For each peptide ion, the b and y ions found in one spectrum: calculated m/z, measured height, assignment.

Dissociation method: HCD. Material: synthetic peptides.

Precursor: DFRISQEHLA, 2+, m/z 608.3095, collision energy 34
203.139 129 y2
263.103 26 b2
310.164 2 b5^2
340.198 113 y3
374.193 17 b6^2
419.204 60 b3
438.714 34 b7^2
469.241 20 y4
477.262 7 y8^2
507.244 999 b8^2
532.288 33 b4
550.796 190 y9^2
563.786 128 b9^2
597.299 11 y5
619.320 37 b5
684.331 21 y6
747.378 148 b6
797.415 16 y7
876.421 766 b7
953.516 4 y8
1013.480 146 b8

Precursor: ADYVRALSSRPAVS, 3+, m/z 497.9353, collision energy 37
106.050 184 y1
187.071 155 b2
205.118 34 y2
350.135 28 b3
373.208 56 y4
522.301 104 y10^2
529.309 30 y5
560.299 68 b10^2
571.836 300 y11^2
605.304 63 b5
608.825 76 b11^2
616.341 68 y6
644.344 337 b12^2
653.367 999 y12^2
676.341 53 b6
693.878 26 b13^2
703.373 244 y7
710.881 503 y13^2
789.425 13 b7
816.457 48 y8
887.495 83 y9

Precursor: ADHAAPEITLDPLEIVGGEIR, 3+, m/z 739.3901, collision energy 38
175.119 200 y1
187.071 18 b2
282.132 24 b6^2
288.203 344 y2
324.130 315 b3
346.654 41 b7^2
395.167 555 b4
403.196 38 b8^2
417.246 34 y3
453.719 127 b9^2
466.204 999 b5
474.267 149 y4
510.261 12 b10^2
531.289 815 y5
541.814 73 y10^2
563.257 36 b6
567.775 35 b11^2
616.301 49 b12^2
630.357 759 y6
692.300 397 b7
743.441 612 y7
805.384 291 b8
872.484 593 y8
906.432 104 b9
985.568 206 y9
1019.516 32 b10
1082.620 781 y10
1134.543 247 b11
1197.647 156 y11
1310.731 25 y12

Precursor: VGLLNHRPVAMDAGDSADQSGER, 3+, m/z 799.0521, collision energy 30
157.097 135 b2
175.119 334 y1
181.095 19 y3^2
270.181 598 b3
304.162 52 y2
361.183 110 y3
383.265 61 b4
395.738 118 b7^2
425.188 25 y8^2
444.264 84 b8^2
448.215 234 y4
493.798 307 b9^2
497.308 37 b5
529.317 395 b10^2
546.731 30 y11^2
576.274 699 y5
594.837 247 b11^2
634.367 129 b6
652.351 999 b12^2
687.869 305 b13^2
691.301 399 y6
716.380 191 b14^2
762.338 349 y7
773.893 404 b15^2
790.468 235 b7
803.344 85 y16^2
817.409 144 b16^2
849.370 727 y8
852.928 42 b17^2
881.395 217 y17^2
910.441 160 b18^2
949.924 466 y18^2
964.397 284 y9
986.589 38 b9
1006.946 678 y19^2
1021.418 626 y10
1046.497 75 b21^2
1057.626 81 b10
1063.488 568 y20^2
1092.455 461 y11
1120.030 59 y21^2
1148.540 121 y22^2
1207.482 275 y12
1303.694 69 b12
1338.523 111 y13
1409.560 88 y14
1605.681 53 y16

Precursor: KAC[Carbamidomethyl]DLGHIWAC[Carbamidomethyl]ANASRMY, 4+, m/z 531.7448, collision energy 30
182.081 999 y1
200.139 62 b2
313.122 19 y2
314.150 26 y5^2
391.684 155 b7^2
448.226 185 b8^2
469.223 136 y3
475.197 47 b4
523.575 48 b14^3
541.266 234 b9^2
556.255 496 y4
576.785 766 b10^2
604.619 27 b16^3
627.292 411 y5
656.800 386 b11^2
692.318 160 b12^2
741.335 245 y6
749.340 117 b13^2
782.361 62 b7
812.372 60 y7
825.387 43 y14^2
895.445 78 b8

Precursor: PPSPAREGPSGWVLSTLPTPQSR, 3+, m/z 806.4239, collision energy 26
175.119 58 y1
195.113 26 b2
282.145 65 b3
343.185 84 y6^2
368.193 13 b7^2
399.727 37 y7^2
487.262 81 y4
517.257 17 b11^2
588.310 36 y5
610.296 172 b12^2
659.831 329 b13^2
685.363 999 y6
716.373 368 b14^2
735.378 37 b7
759.889 162 b15^2
792.400 118 b8
798.447 154 y7
810.412 139 b16^2
866.954 274 b17^2
899.495 153 y8
915.481 24 b18^2
986.527 255 y9
1068.563 47 y20^2
1099.611 125 y10
1112.079 67 y21^2
1160.606 101 y22^2
1198.679 28 y11
1219.585 26 b12
1318.654 34 b13

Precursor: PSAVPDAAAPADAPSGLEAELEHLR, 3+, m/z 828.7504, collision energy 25
175.119 46 y1
185.092 58 b2
256.129 397 b3
288.203 36 y2
355.198 674 b4
425.262 50 y3
498.759 19 y8^2
554.305 46 y4
555.301 29 y9^2
567.277 23 b6
583.812 36 y10^2
638.314 38 b7
667.389 41 y5
675.854 228 y12^2
711.373 114 y13^2
768.886 31 y14^2
780.389 227 b9
796.431 47 y6
804.405 22 y15^2
852.931 356 y16^2
867.468 76 y7
888.450 116 y17^2
923.968 63 y18^2
948.479 24 b11
959.487 75 y19^2
996.511 92 y8
1017.000 42 y20^2
1063.505 52 b12
1065.527 999 y21^2
1134.543 98 b13
1150.579 31 y23^2
1166.616 33 y10
1253.648 26 y11
1350.701 142 y12
1421.738 39 y13
1704.855 36 y16

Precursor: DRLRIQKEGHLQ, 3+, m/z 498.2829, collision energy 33
147.076 217 y1
260.160 115 y2
271.164 36 b4^2
272.135 27 b2
327.706 6 b5^2
385.219 7 b3
391.735 17 b6^2
397.219 41 y3
455.783 27 b7^2
520.304 48 b8^2
541.320 28 b4
548.815 78 b9^2
611.357 13 y10^2
617.344 999 b10^2
673.886 211 b11^2
711.378 38 y6
782.463 7 b6
1096.622 7 b9

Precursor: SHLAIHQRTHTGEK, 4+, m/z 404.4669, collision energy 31
147.113 295 y1
167.092 109 y3^2
217.616 10 y4^2
225.098 999 b2
276.155 52 y2
286.145 53 y5^2
330.185 20 b6^2
333.177 160 y3
338.182 287 b3
365.188 220 y9^3
394.548 65 b10^3
402.883 130 y10^3
409.219 437 b4
414.720 58 y7^2
426.562 170 y11^3
428.230 22 b11^3
434.225 201 y4
447.237 119 b12^3
464.257 256 y12^3
478.749 363 y8^2
490.252 63 b13^3
509.943 89 y13^3
522.303 111 b5
547.279 464 y9^2
571.283 20 y5
591.318 20 b10^2
603.821 255 y10^2
639.339 296 y11^2
672.331 16 y6
695.881 18 y12^2
956.491 40 y8

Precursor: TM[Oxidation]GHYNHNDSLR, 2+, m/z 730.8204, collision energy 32
175.119 371 y1
375.235 666 y3
443.171 230 b4
578.268 503 y9^2
604.305 248 y5
606.779 534 y10^2
680.297 192 y11^2
741.364 437 y6
855.407 715 y7
1018.470 999 y8
1155.529 134 y9
1212.550 243 y10

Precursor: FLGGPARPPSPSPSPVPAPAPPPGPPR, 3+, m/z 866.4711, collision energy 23
175.119 52 y1
261.160 70 b2
272.172 22 y2
318.181 54 b3
359.206 420 y7^2
443.251 610 y9^2
527.296 707 y11^2
620.352 64 y6
625.356 109 y13^2
674.854 101 b14^2
699.394 166 b7
717.399 560 y15^2
717.404 560 y7
723.380 138 b15^2
772.915 440 b16^2
788.441 48 y8
821.441 65 b17^2
856.960 361 b18^2
885.494 571 y9
950.010 134 y20^2
980.531 67 b10
1053.584 999 y11
1112.105 124 y23^2
1164.616 174 b12
1169.127 297 y25^2
1249.705 104 y13
1348.701 188 b14
1544.822 534 b16

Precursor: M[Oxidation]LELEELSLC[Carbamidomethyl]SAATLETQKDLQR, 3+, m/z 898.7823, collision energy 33
175.119 245 y1
261.127 999 b2
303.178 54 y2
390.169 857 b3
416.262 321 y3
503.253 138 b4
531.289 266 y4
632.296 111 b5
651.854 65 y11^2
659.383 81 y5
730.889 118 y13^2
787.442 106 y6
810.904 168 y14^2
867.446 182 y15^2
888.490 326 y7
910.962 305 y16^2
967.504 99 y17^2
1017.532 338 y8
1032.026 147 y18^2
1096.547 120 y19^2
1130.616 287 y9
1231.664 273 y10
1302.701 307 y11
1373.738 97 y12
1460.770 222 y13
1620.801 147 y14

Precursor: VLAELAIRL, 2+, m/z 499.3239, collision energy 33
132.102 24 y1
213.160 247 b2
284.197 62 b3
288.203 41 y2
293.208 6 y5^2
401.287 58 y3
413.239 26 b4
472.324 195 y4
585.408 255 y5
714.451 241 y6
785.488 999 y7
898.572 128 y8

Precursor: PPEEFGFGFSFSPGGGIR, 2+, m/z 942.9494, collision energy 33
175.119 592 y1
195.113 253 b2
324.155 568 b3
453.198 821 b4
556.320 913 y6
600.266 390 b5
643.352 511 y7
790.421 282 y8
804.356 334 b7
877.453 844 y9
894.423 514 y17^2
1024.521 397 y10
1081.542 931 y11
1228.611 382 y12
1285.632 999 y13
1432.701 453 y14